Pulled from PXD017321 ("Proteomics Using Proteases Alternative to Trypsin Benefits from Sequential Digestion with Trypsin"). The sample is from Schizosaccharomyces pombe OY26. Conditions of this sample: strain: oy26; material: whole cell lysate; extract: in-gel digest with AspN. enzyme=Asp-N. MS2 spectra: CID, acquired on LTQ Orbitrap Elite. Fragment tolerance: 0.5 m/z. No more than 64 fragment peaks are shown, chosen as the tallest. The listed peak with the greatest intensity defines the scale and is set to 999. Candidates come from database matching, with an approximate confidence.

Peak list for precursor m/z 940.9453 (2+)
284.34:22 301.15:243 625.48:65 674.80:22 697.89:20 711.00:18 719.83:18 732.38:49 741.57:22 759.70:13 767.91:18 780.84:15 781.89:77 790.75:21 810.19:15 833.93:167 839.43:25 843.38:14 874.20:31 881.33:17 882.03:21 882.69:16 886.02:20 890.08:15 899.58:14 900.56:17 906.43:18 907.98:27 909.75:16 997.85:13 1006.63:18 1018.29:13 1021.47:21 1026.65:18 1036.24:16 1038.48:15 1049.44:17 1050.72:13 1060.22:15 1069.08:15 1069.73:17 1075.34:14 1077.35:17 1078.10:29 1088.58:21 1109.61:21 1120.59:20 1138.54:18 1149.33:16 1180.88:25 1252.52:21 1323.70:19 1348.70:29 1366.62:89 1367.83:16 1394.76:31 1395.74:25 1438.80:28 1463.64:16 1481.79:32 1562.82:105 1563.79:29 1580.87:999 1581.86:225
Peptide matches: {"DVPMPYSHPVEAASVPNA": "99%"}
Modifications: none; Formula: C83H125N21O27S; Precursor error: -0.7 ppm; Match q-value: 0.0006; From protein: Pyruvate dehydrogenase E1 component subunit beta, mitochondrial (pdb1, Q09171); Protein positions: 335-352; Taxon: Schizosaccharomyces pombe; Stretches of unproven order: D1-V2, P3-M4, P5-E11, P16-A18
Ions assigned: y3 = 301.15, y14 = 1438.80, y16++ = 833.93, b11 = 1252.52, b13 = 1394.76, b13++ = 697.89, b14 = 1481.79, b15 = 1580.87, b15-H2O = 1562.82, a13 = 1366.62, b13 13C = 1395.74, b15-H2O 13C = 1563.79, b15 13C = 1581.86